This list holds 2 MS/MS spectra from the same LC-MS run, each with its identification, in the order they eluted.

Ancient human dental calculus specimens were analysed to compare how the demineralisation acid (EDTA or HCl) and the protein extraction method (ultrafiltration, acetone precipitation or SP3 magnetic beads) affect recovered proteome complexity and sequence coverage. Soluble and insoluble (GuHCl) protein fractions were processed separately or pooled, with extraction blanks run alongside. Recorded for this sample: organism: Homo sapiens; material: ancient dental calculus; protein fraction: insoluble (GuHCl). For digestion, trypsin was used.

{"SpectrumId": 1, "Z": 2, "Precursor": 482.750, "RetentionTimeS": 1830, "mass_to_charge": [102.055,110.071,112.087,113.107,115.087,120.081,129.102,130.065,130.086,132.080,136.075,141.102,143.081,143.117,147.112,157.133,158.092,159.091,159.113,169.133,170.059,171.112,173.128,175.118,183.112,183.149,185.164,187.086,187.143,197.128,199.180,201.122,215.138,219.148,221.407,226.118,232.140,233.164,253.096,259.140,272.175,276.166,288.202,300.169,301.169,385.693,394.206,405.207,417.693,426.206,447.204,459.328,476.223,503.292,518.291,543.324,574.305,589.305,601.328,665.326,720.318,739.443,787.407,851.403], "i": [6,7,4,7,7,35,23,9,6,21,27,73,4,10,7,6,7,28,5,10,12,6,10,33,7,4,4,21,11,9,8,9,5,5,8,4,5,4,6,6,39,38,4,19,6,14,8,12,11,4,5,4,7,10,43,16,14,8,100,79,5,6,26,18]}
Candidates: {"LWM(ox)LQ(deam)TR": "99%"}
Molecular formula: C43H69N11O12S
Monoisotopic mass: 963.4848 Da
Intensity explained: 49%
Bonds covered: 6 of 6
Annotation:
* 112.087 = imm. R-NH3
* 158.092 = y1-NH3
* 159.091 = imm. W
* 175.118 = y1
* 259.140 = y2-NH3
* 272.175 = a2
* 276.166 = y2
* 300.169 = b2
* 394.206 = y6-CH4SO²⁺
* 405.207 = y3
* 417.693 = y6-NH3²⁺
* 426.206 = y6²⁺
* 447.204 = b3
* 518.291 = y4
* 601.328 = y5-CH4SO
* 665.326 = y5
* 787.407 = y6-CH4SO
* 851.403 = y6

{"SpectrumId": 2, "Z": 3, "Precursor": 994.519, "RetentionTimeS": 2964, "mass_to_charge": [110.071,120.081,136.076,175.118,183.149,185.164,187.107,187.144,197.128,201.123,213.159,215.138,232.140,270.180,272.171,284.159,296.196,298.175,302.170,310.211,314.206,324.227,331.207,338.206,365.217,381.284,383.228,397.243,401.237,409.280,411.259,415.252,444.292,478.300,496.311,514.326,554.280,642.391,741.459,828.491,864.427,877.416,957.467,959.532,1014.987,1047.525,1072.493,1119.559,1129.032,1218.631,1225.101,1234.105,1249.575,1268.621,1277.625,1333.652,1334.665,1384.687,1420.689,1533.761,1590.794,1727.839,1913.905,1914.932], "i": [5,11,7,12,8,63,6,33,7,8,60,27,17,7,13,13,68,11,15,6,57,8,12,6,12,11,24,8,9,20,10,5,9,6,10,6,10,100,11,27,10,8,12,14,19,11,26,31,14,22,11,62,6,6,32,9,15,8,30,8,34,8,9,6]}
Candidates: {"VLTISPLLDDWHGISDVC(cam)M(ox)AVPTIVGR picked at isotope +1": "99%"}
Molecular formula: C132H214N34O40S2
Monoisotopic mass: 2979.5198 Da
Intensity explained: 84%
Bonds covered: 22 of 26
Annotation:
* 110.071 = imm. H
* 175.118 = y1
* 185.164 = a2
* 187.144 = internal LT-CO
* 197.128 = internal VP
* 201.123 = internal IS
* 213.159 = b2
* 215.138 = internal LT
* 232.140 = y2
* 270.180 = internal IVG
* 284.159 = internal TIS-H2O
* 296.196 = b3-H2O
* 298.175 = internal ISP
* 302.170 = internal TIS
* 314.206 = b3
* 324.227 = internal PLL
* 331.207 = y3
* 409.280 = b4-H2O
* 411.259 = internal ISPL
* 415.252 = internal LTIS
* 444.292 = y4
* 496.311 = b5-H2O
* 514.326 = b5
* 554.280 = internal PLLDD
* 642.391 = y6
* 741.459 = y7
* 864.427 = y16²⁺
* 957.467 = y17²⁺
* 959.532 = y9
* 1014.987 = y18²⁺
* 1072.493 = y19²⁺
* 1119.559 = y10
* 1129.032 = y20²⁺
* 1218.631 = y11
* 1225.101 = y22-H2O²⁺
* 1234.105 = y22²⁺
* 1268.621 = y23-H2O²⁺
* 1277.625 = y23²⁺
* 1333.652 = y12
* 1334.665 = y12 iso1
* 1384.687 = y25²⁺
* 1420.689 = y13
* 1533.761 = y14
* 1590.794 = y15
* 1727.839 = y16